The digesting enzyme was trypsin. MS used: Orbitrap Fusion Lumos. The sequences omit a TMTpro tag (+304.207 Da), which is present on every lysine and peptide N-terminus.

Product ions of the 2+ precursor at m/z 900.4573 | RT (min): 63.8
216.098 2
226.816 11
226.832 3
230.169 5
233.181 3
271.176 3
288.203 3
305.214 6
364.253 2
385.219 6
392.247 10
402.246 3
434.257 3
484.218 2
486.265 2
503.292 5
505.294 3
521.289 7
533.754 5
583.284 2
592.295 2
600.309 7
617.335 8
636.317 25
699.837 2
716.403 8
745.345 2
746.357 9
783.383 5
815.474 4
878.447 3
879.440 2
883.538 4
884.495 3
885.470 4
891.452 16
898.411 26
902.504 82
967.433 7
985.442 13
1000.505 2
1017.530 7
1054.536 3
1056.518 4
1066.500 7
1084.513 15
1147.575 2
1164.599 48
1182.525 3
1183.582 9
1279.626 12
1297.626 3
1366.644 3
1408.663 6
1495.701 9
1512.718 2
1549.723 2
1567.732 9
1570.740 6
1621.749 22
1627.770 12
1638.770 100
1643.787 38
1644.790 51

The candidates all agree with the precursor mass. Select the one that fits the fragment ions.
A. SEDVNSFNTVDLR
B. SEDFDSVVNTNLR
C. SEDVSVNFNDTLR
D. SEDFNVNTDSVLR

Candidate B: SEDFDSVVNTNLR.

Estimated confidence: confident
Peak annotations: 902.504 (y8); 1164.599 (y10); 898.411 (b5); 636.317 (b3); 891.452 (precursor-H2O(2+)); 1084.513 (b7); 985.442 (b6); 1279.626 (y11); 392.247 (b1); 1183.582 (b8); 716.403 (y6); 617.335 (y5); 521.289 (b2); 600.309 (y5-NH3); 1017.530 (y9); 1066.500 (b7-H2O); 967.433 (b6-H2O); 385.219 (y3-NH3); 1408.663 (y12); 305.214 (tag ion); 503.292 (y4); 783.383 (b4); 885.470 (y8-NH3); 1056.518 (a7); 815.474 (y7); 402.246 (y3); 288.203 (y2); 884.495 (y8-H2O); 271.176 (y2-NH3); 1297.626 (b9); 1000.505 (y9-NH3); 364.253 (a1); 486.265 (y4-NH3); 1147.575 (y10-NH3); 216.098 (int NT); 1512.718 (b11)